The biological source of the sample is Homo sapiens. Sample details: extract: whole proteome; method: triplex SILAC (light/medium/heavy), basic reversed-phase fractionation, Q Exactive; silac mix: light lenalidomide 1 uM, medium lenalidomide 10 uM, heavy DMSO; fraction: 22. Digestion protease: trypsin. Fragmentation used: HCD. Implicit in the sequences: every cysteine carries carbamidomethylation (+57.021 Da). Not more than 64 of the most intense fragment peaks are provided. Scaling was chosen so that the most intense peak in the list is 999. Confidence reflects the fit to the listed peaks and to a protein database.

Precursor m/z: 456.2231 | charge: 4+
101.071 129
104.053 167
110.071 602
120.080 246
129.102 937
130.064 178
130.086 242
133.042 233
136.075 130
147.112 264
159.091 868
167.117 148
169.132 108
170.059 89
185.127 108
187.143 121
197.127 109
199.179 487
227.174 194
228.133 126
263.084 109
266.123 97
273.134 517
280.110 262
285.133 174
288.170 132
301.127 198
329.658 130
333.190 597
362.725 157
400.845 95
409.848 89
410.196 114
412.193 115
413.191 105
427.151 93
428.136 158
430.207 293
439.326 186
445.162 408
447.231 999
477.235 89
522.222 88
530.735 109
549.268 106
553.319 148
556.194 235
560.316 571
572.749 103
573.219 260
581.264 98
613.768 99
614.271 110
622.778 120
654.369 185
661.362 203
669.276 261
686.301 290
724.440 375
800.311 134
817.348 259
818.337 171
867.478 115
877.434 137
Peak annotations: {"y1 +K": 147.112, "y2 +W": 333.190, "y3 +N": 447.231, "y4 +L": 560.316, "y5 +T": 661.362, "y7 +DT": 877.434, "b3 +CFH": 445.162, "b4 +Q": 573.219, "b5 +L": 686.301, "b6 +M": 817.348, "b8++ +KD": 530.735, "b9++ +T": 581.264, "y1-H2O": 129.102, "y1-NH3": 130.086, "y3-NH3": 430.207, "b3-H2O": 427.151, "b4-NH3": 556.194, "b5-NH3": 669.276, "b6-NH3": 800.311, "b8-NH3++": 522.222, "b9-NH3++": 572.749, "b10-H2O++": 622.778, "a1": 133.042, "a2": 280.110, "int LN": 228.133, "int HQ": 266.123, "int NW-CO": 273.134, "int FH": 285.133, "int NW": 301.127, "int FHQ": 413.191, "imm Q": 101.071, "imm M": 104.053, "imm H": 110.071, "imm F": 120.080, "imm W": 159.091}
Potential peptides:
#1 CFHQLMKDTTLNWK (0.99)
Chemical formula: C81H124N22O22S2
Theoretical neutral mass: 1820.8702 Da
Mass error: -3.8 ppm
From protein: Thymidylate kinase (DTYMK, P23919)
Location: 163-176
Neutral mass: 1820.863 Da